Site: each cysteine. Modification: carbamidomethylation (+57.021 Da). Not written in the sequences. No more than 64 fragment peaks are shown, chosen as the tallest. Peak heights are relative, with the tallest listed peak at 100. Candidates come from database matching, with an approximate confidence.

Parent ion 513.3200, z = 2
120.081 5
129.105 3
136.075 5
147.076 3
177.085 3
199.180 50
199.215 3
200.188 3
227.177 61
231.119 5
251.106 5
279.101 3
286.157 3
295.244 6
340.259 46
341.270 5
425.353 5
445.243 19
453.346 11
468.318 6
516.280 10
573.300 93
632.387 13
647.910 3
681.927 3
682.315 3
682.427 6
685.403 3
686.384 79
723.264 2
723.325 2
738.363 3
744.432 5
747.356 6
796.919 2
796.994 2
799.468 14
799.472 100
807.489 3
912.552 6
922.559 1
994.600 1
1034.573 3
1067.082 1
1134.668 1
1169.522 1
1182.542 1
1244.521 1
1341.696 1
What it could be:
1) LLLLGAPGSGK (98%)
Formula: C47H84N12O13; Monoisotopic mass: 1024.6281 Da; Mass error: -2.6 ppm; Neutral mass: 1024.625 Da; Order not shown by the fragments: P7-K11
Fragment annotation: a2 at 199.180; b2 at 227.177; b3 at 340.259; a4 at 425.353; y5 at 445.243; b4 at 453.346; y6 at 516.280; y7 at 573.300; y8 at 686.384; y9 at 799.468; y10 at 912.552

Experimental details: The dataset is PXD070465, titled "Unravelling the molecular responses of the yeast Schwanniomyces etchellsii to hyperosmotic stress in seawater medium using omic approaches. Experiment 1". The sample: organism: Schwanniomyces etchellsii; strain: CECT 11406; material: yeast cells. Enzyme used for proteolysis: trypsin. Spectrometer: TripleTOF 6600+.